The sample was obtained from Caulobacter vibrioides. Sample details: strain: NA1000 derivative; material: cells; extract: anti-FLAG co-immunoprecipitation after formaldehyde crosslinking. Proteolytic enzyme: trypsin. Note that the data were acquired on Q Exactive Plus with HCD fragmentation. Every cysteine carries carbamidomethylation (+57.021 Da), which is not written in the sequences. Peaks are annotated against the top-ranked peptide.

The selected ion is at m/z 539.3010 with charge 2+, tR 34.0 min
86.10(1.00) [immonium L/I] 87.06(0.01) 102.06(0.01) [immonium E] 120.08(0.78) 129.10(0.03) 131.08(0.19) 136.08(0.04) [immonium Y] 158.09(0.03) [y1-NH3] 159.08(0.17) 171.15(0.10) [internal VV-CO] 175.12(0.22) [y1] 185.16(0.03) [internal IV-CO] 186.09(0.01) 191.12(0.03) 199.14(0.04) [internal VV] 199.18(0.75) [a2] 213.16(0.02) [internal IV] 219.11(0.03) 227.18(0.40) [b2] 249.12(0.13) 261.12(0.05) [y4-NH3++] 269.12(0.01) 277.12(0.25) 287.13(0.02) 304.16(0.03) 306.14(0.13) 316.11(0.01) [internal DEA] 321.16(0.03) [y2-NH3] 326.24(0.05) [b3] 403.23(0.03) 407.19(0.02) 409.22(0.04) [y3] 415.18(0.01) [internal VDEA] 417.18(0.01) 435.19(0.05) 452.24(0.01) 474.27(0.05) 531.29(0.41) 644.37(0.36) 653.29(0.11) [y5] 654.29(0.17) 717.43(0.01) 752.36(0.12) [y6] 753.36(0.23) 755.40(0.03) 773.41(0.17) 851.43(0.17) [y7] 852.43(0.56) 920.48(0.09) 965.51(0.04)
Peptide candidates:
* LIVVDEAYR (prob. 0.99)
PTMs: none
Elemental formula: C49H80N12O15
Intensity explained: 44%
Backbone bonds with an ion: 5 of 8
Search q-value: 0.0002
Protein: Inosine-5'-monophosphate dehydrogenase (guaB, A0A0H3C768)
Measured neutral mass: 1076.587 Da
Probably co-isolated: SAFEIGAVER/2 at m/z 539.78, with b2 = 159.08, y2 = 304.16, b3 = 306.14, y3 = 403.23, b4 = 435.19, y4 = 474.27, y5 = 531.29, y6 = 644.37, y7 = 773.41, y8 = 920.48